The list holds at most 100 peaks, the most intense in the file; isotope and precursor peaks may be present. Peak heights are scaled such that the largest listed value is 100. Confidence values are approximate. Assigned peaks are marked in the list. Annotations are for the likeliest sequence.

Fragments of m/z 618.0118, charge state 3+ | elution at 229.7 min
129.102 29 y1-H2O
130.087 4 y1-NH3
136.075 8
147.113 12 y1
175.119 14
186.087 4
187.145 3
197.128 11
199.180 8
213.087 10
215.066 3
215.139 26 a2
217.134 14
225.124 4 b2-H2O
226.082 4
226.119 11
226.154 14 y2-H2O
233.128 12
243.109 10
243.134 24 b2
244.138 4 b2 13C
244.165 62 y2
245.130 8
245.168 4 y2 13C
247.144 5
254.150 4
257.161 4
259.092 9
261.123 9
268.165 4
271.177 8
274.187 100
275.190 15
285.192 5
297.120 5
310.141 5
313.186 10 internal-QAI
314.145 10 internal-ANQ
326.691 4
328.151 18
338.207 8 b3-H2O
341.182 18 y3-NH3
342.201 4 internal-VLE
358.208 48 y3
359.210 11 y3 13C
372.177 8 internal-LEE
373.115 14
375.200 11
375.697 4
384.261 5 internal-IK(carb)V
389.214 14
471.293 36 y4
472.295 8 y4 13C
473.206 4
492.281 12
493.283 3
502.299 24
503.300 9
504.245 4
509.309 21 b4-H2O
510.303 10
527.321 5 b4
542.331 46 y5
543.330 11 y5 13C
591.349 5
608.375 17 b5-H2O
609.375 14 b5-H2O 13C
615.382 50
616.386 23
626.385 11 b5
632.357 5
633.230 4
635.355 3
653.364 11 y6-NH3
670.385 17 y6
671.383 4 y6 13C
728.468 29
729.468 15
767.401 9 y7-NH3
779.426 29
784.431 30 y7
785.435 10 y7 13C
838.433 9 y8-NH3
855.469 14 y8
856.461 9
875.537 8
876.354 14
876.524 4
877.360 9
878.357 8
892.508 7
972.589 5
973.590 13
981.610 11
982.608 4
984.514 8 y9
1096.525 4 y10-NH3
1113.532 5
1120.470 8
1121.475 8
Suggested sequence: ELIK(carb)VLEEANQAINPK - almost certain, 98%
Modifications: carbamylation on K4 | Chemical formula: C81H138N22O27 | Calculated mass: 1851.0102 Da | Explained intensity: 46% | Bond coverage: 12 of 15 | Species: Homo sapiens | Precursor neutral mass: 1851.014 Da | Order not fixed by the main ion series: E1-L2, I3-K4, L6-E7
Probably mixed in: DKPYPDC(cam)PFLLLDVR [z=3] - 175.119 = y1, 274.187 = y2, 389.214 = y3, 502.299 = y4, 504.245 = b4, 615.382 = y5, 728.468 = y6, 875.537 = y7, 876.354 = b7, 972.589 = y8, 1120.470 = b9

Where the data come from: Sample from Homo sapiens. Sample conditions: strain: LoVo. Digestion enzyme: trypsin. Fragmentation = HCD.